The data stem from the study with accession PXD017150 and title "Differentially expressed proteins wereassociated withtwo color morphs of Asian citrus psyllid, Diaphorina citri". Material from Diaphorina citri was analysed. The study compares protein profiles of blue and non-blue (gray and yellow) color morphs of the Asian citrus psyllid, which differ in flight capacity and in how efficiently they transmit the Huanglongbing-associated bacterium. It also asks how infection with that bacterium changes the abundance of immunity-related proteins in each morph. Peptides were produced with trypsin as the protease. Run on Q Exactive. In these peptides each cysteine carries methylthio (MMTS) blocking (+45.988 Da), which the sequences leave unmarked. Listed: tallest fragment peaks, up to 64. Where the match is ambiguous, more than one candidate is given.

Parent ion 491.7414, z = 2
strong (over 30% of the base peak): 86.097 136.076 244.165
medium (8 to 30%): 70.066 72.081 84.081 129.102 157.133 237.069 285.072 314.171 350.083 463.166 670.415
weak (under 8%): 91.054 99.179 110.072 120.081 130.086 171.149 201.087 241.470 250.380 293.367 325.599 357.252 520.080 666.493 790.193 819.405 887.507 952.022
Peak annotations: 244.165 = y2 +PK; 357.252 = y3 +L; 670.415 = y6 +AEI; 819.405 = y7 +C; 129.102 = y1-18; 130.086 = y1-17; 285.072 = a2; 201.087 = internal-AE; 314.171 = internal-AEI; 350.083 = internal-CAE; 463.166 = internal-CAEI; 70.066 = Imm-P; 84.081 = Imm-K-17; 86.097 = Imm-L/I; 136.076 = Imm-Y
Leading candidate: YCAEILPK (0.99)
Mods: only the fixed ones
Formula: C44H71N9O12S2
Monoisotopic mass: 981.4664 Da
Precursor mass error: +1.9 ppm
Bonds covered: 4 of 7
Neutral mass: 981.468 Da
Residues the ladder does not order: A3-I5, P7-K8